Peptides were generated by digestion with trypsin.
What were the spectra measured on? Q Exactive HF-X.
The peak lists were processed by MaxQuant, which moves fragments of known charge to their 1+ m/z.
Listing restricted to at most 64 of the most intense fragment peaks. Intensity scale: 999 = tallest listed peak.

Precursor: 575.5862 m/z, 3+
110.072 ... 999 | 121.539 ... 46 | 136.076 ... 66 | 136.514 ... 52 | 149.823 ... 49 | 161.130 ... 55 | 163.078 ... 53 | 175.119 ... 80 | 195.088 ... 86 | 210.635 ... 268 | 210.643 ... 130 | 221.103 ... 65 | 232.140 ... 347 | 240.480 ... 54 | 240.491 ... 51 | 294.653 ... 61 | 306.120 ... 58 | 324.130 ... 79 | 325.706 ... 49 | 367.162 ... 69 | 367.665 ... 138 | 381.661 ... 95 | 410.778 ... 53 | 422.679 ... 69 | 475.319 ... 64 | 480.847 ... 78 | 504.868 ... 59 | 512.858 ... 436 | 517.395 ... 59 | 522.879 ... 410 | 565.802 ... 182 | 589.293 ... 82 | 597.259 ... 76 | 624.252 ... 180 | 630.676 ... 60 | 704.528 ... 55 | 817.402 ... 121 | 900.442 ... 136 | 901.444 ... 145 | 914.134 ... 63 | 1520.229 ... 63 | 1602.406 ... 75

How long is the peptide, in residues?
Its length is 14 residues.

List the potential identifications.
HGEHYHM(+15.99)EVLEDGR (0.90) or HGEHYH(+15.99)MEVLEDGR (0.05)
The fragments leave the site open.

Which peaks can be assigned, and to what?
110.072 immonium H | 136.076 immonium Y | 175.119 y1 | 195.088 b2 | 232.140 y2 | 306.120 b3-H2O | 324.130 b3 | 589.293 y5 | 624.252 b5 | 817.402 y7 | 900.442 y8-CH4SO | 901.444 y8-CH4SO 13C

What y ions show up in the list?
y1, y2, y5 and y7.

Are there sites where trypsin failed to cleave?
There are none.